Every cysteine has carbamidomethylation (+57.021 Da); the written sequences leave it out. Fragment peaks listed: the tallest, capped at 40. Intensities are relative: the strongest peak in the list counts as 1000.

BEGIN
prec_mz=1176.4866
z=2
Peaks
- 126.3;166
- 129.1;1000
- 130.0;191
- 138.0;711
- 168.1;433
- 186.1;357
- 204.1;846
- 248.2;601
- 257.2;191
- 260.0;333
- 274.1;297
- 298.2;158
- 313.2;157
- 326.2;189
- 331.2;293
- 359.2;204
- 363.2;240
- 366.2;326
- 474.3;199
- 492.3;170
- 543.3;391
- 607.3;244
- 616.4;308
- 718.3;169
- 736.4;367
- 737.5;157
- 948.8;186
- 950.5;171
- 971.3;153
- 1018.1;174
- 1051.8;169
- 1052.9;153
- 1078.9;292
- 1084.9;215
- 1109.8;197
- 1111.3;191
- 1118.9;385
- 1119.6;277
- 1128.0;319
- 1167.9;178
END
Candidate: SDGVKES[Phospho]SESTNTTIEDEDTK
Confidence: speculative, 25%
Competing matches: SDGVKESSES[Phospho]TNTTIEDEDTK (speculative, 25%); SDGVKESS[Phospho]ESTNTTIEDEDTK (speculative, 25%); SDGVKESSESTNT[Phospho]TIEDEDTK (speculative, 10%)
These differ only in where the modification sits.
Protein match: Calcium/calmodulin-dependent protein kinase type II subunit alpha (CAMK2A, Q9UQM7)
Protein's organism: Homo sapiens
Fragment annotation, assuming the first:
- y2, 248.2
- y3, 363.2
- y4, 492.3
- y5, 607.3
- y6, 736.4
- y8, 950.5
- b3, 260.0
- b4, 359.2
- b6, 616.4
- y1-H2O, 129.1
- y4-H2O, 474.3
- y6-H2O, 718.3
- a4, 331.2
- y6 M+1, 737.5

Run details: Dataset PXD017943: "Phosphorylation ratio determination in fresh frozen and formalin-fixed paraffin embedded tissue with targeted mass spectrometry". The material is from Homo sapiens. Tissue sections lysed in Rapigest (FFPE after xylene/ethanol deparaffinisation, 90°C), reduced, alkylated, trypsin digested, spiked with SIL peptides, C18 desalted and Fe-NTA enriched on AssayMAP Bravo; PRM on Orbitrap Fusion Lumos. The sample: material: fresh frozen brain tissue; clinical group: normal brain. Measurements were performed with Orbitrap Fusion Lumos as the instrument. Fragment tolerance: 0.5 m/z.